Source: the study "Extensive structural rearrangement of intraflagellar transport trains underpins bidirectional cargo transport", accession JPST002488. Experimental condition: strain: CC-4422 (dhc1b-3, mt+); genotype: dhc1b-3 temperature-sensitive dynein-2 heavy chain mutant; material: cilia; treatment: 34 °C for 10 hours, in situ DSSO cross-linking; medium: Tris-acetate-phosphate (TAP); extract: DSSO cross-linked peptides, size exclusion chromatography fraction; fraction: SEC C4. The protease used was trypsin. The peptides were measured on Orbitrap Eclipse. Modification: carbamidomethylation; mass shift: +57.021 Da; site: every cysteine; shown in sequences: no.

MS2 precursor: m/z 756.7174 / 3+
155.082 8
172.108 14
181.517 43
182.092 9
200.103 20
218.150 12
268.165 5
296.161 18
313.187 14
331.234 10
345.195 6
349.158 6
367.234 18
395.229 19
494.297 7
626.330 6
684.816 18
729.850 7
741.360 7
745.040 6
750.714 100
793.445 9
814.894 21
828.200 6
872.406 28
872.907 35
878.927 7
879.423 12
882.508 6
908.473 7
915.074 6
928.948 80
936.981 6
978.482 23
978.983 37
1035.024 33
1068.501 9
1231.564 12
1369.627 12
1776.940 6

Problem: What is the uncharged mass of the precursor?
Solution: Mass (neutral) 2267.130 Da, computed as (m/z − 1.00728) × 3.

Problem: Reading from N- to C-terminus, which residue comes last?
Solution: The residue is lysine (K).

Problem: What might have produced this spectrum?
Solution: QALVLDFIHYCDVAEYLAK
Confidence: firm, 99%

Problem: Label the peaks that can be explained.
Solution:
172.108 a2
182.092 b2-H2O
200.103 b2
218.150 y2
296.161 b3-NH3
313.187 b3
331.234 y3
395.229 b4-NH3
494.297 y4
684.816 y11++
741.360 y12++
750.714 parent-H2O+++
793.445 y7
814.894 y13++
872.406 y14++
872.907 y14++ M+1
878.927 b15-H2O++
879.423 b15-H2O++ M+1
882.508 b8-H2O
908.473 y8
928.948 y15++
978.482 y16++
978.983 y16++ M+1
1035.024 y17++
1068.501 y9
1231.564 y10

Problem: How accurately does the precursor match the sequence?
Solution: We calculate m/z 756.7172, so the error is +0.3 ppm.

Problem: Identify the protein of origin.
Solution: Cytoplasmic dynein 2 heavy chain 1 (DHC1B, Q9SMH5), residues 1651 to 1669; the same sequence is also encoded elsewhere (other genes: 1).